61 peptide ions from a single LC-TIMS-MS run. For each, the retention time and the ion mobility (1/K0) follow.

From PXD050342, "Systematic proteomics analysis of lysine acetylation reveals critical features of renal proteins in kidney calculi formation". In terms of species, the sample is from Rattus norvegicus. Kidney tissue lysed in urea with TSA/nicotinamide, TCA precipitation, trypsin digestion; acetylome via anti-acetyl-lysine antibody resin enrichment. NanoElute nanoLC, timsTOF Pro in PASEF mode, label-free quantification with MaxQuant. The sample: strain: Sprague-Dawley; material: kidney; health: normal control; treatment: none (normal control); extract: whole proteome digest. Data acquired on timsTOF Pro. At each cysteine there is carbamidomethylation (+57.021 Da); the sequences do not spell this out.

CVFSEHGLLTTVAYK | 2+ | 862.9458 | 54.9 min | 1.150
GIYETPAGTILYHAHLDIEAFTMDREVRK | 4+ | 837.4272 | 77.9 min | 1.032
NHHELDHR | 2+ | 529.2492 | 4.4 min | 0.843
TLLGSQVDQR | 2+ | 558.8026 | 23.2 min | 0.914
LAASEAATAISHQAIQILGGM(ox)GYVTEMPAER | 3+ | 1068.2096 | 80.2 min | 1.346
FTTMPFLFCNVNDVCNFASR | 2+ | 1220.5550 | 80.8 min | 1.319
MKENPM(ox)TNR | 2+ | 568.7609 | 7.2 min | 0.886
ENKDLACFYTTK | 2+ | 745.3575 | 30.0 min | 1.045
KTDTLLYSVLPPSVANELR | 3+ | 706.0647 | 78.5 min | 0.910
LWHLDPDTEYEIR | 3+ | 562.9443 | 56.4 min | 0.854
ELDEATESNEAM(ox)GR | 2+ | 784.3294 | 11.3 min | 1.038
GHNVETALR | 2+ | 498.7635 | 9.2 min | 0.869
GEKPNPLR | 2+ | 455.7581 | 7.9 min | 0.837
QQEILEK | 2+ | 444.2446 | 17.0 min | 0.856
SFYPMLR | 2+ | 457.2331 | 48.7 min | 0.830
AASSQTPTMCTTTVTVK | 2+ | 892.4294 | 28.2 min | 1.118
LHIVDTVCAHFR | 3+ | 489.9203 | 40.0 min | 0.820
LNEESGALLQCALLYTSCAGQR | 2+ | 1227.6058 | 78.3 min | 1.332
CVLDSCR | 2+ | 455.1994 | 12.1 min | 0.827
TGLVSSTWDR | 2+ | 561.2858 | 34.7 min | 0.897
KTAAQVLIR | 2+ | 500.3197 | 17.0 min | 0.882
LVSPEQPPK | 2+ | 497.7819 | 15.4 min | 0.850
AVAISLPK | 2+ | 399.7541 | 38.9 min | 0.777
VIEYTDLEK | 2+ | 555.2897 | 33.3 min | 0.922
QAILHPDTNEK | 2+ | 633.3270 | 11.5 min | 0.975
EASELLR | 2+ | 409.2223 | 18.5 min | 0.797
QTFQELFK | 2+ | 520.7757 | 50.6 min | 0.917
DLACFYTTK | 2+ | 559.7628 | 42.0 min | 0.893
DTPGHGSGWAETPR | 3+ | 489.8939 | 16.8 min | 0.826
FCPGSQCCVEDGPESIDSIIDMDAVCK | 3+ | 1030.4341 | 78.1 min | 1.199
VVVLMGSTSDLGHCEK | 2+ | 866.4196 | 38.5 min | 1.188
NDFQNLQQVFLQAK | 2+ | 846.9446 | 75.0 min | 1.107
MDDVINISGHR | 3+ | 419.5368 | 30.1 min | 0.765
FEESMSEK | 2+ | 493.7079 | 11.7 min | 0.836
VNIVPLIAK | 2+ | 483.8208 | 58.8 min | 0.836
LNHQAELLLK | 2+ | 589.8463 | 28.5 min | 0.982
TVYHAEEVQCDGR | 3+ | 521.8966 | 10.7 min | 0.830
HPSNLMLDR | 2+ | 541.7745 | 17.7 min | 0.897
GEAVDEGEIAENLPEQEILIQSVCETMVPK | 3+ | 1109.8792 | 80.7 min | 1.249
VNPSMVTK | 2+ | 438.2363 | 12.8 min | 0.808
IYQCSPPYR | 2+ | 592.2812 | 19.0 min | 0.942
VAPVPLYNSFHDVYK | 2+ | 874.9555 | 57.2 min | 1.191
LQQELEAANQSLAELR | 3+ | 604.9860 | 55.8 min | 0.915
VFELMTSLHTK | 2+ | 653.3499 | 50.5 min | 1.031
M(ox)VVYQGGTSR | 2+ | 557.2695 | 10.1 min | 0.874
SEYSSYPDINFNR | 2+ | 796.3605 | 47.0 min | 1.031
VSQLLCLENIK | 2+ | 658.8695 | 58.1 min | 1.018
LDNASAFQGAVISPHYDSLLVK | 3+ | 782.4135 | 67.9 min | 1.088
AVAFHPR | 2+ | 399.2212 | 10.2 min | 0.778
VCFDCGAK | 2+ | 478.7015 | 14.9 min | 0.825
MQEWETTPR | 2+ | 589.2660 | 23.4 min | 0.928
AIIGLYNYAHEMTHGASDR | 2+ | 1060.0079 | 50.6 min | 1.302
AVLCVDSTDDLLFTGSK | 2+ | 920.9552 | 70.8 min | 1.152
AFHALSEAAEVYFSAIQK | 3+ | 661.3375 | 76.7 min | 0.945
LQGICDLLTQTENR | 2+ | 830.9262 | 64.5 min | 1.098
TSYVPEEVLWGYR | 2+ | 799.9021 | 71.4 min | 1.072
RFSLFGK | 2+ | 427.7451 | 38.3 min | 0.814
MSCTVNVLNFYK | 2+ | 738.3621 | 64.0 min | 1.033
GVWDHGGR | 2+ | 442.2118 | 10.5 min | 0.811
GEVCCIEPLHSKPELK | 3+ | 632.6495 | 29.0 min | 0.893
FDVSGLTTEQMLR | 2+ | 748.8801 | 64.6 min | 1.026